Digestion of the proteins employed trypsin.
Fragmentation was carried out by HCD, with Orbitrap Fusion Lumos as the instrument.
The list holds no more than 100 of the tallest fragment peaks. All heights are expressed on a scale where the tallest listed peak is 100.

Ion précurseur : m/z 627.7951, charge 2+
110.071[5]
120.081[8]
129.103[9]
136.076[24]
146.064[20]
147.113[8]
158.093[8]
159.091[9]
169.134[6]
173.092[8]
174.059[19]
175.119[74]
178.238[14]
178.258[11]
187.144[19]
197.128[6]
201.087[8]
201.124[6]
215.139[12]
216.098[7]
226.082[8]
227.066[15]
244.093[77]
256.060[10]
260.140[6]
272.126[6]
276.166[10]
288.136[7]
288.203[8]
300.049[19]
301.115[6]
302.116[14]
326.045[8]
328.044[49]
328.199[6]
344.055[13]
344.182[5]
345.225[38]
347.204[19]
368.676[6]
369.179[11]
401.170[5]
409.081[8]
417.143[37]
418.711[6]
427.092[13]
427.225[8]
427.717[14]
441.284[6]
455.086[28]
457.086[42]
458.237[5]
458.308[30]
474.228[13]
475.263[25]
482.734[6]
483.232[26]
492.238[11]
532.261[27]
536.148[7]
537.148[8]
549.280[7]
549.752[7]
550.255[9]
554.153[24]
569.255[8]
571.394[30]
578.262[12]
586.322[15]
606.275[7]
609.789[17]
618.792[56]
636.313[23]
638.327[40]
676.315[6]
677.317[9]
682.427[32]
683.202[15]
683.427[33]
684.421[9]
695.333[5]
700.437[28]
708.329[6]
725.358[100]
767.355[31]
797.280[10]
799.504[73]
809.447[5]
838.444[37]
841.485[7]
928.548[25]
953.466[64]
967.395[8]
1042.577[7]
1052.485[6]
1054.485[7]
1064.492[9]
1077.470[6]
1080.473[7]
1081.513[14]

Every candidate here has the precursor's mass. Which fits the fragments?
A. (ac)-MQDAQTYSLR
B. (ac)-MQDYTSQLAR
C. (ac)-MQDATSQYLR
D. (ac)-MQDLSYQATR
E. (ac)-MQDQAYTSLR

Option D.

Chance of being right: 0.99
Peak labels: {"y6": 725.36, "y1": 175.12, "y8": 953.47, "parent-H2O++": 618.79, "y5": 638.33, "y7": 838.44, "b3": 417.14, "y9-H2O++": 532.26, "y4": 475.26, "imm Y": 136.08, "a1": 146.06, "y3": 347.20, "b1": 174.06, "b2": 302.12, "y2": 276.17, "y9-NH3": 1064.49, "y1-NH3": 158.09, "b9": 1080.47, "y6-NH3": 708.33, "y4-NH3": 458.24}